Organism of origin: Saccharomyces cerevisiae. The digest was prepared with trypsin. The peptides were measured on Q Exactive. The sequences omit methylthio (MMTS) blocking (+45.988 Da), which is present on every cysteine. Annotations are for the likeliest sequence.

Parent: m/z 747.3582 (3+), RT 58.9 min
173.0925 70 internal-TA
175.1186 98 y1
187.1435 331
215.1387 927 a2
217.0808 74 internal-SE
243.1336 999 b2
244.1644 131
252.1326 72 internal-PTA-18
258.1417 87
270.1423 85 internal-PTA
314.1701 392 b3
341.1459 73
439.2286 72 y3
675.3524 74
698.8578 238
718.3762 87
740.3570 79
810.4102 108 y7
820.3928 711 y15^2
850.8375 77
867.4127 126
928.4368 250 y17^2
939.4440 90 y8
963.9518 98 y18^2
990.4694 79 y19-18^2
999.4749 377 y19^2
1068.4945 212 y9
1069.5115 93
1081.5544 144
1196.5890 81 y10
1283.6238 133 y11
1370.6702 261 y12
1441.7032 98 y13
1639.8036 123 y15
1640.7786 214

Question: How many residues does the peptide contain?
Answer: The peptide is 21 residues long.

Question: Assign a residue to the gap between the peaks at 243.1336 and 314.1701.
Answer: Taking the difference yields 71.0365, in agreement with alanine (A), residue mass 71.0371.

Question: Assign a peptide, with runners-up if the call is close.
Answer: IEAASEPTASSKEEGSNITYR (99%)

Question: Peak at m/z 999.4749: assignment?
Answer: Assignment for m/z 999.4749: y19^2, i.e. the last 19 residues (AASEPTASSKEEGSNITYR), charge 2+.

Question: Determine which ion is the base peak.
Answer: m/z 243.1336, ion b2, the first 2 residues (IE), charge 1+.

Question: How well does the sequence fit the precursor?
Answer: The calculated m/z comes out at 747.3608, for an error of -3.4 ppm.